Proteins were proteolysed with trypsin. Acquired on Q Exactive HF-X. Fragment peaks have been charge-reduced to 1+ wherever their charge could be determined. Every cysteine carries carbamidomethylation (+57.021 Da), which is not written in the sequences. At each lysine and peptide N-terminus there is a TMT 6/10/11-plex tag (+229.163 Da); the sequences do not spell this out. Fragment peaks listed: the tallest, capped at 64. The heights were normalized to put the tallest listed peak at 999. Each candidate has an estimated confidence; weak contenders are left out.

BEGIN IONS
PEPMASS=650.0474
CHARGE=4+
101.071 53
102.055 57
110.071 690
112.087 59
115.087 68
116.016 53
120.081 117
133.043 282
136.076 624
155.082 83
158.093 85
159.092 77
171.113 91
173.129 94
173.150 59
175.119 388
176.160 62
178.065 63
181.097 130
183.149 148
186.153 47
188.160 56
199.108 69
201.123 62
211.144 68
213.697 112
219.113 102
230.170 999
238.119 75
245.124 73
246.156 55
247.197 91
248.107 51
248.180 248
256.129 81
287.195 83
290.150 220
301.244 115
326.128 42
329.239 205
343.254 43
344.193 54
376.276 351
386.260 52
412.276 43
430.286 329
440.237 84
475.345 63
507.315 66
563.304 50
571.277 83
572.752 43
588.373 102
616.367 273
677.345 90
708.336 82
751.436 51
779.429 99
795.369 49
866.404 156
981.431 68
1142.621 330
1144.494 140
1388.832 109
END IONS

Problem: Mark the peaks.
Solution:
m/z 230.170: intact tag
m/z 110.071: H immonium
m/z 136.076: Y immonium
m/z 175.119: y1
m/z 430.286: b2
m/z 133.043: C(cam) immonium
m/z 616.367: b3
m/z 329.239: b1
m/z 866.404: y8
m/z 1144.494: y10
m/z 181.097: int PT-H2O
m/z 301.244: a1
m/z 588.373: a3
m/z 779.429: b4
m/z 173.129: int TV-CO
m/z 171.113: int PT-CO
m/z 158.093: y1-NH3
m/z 440.237: y4
m/z 155.082: int GP
m/z 571.277: y5
m/z 708.336: y6
m/z 256.129: int GPT
m/z 159.092: W immonium
m/z 238.119: int GPT-H2O
m/z 199.108: int PT
m/z 981.431: y9
m/z 201.123: int TV
m/z 112.087: R-NH3 immonium
m/z 246.156: y2
m/z 751.436: a4
m/z 795.369: y7
m/z 572.752: y10^2
m/z 412.276: b2-H2O
m/z 326.128: int HMG

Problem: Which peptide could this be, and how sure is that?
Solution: VTWYCCGPTVYDASHMGHAR
Posterior probability: 99%

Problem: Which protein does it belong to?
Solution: Cysteine--tRNA ligase, cytoplasmic (CARS1, P49589), residues 50 to 69.

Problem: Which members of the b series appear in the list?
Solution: b1, b2, b3 and b4.

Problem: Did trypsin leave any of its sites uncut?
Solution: Missed sites: 0.